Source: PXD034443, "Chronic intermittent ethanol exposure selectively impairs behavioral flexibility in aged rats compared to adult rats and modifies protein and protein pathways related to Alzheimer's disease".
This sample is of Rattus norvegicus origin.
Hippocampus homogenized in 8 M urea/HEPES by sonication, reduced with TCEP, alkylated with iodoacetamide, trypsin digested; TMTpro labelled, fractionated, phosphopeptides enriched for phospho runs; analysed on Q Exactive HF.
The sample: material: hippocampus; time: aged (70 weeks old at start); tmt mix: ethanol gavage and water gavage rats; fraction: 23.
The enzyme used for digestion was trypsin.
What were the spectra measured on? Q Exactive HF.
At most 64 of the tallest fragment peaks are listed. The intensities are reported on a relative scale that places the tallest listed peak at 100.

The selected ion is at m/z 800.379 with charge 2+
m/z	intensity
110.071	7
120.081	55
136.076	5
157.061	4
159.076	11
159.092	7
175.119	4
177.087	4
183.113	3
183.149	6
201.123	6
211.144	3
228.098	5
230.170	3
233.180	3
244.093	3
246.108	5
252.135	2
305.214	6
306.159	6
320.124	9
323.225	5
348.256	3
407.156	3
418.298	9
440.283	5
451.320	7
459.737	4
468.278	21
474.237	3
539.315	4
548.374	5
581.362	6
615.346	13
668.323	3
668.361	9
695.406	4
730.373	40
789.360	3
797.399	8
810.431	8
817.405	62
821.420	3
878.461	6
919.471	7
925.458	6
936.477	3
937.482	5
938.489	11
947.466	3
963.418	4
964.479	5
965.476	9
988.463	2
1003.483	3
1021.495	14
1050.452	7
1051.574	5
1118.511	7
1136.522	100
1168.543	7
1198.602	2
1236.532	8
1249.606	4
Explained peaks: 120.081 is F immonium; 136.076 is Y immonium; 159.076 is y_2-H2O; 177.087 is y_2; 183.113 is LS-H2O internal; 201.123 is LS internal; 246.108 is y_3-H2O; 305.214 is cleaved tag; 320.124 is FGD internal; 407.156 is DSFG internal; 440.283 is a_1; 468.278 is b_1; 615.346 is b_2; 730.373 is b_3; 817.405 is b_4; 936.477 is a_5; 964.479 is b_5; 1003.483 is b_6-H2O; 1021.495 is b_6; 1118.511 is b_7-H2O; 1136.522 is b_7; 1249.606 is b_8
Best hit: [TMTpro]-YFDSFGDLSSAS
Match probability: 0.99
Could also be: -
PTMs: a TMTpro tag on the N-terminus
Monoisotopic mass: 1598.7425 Da
Intensity explained: 64%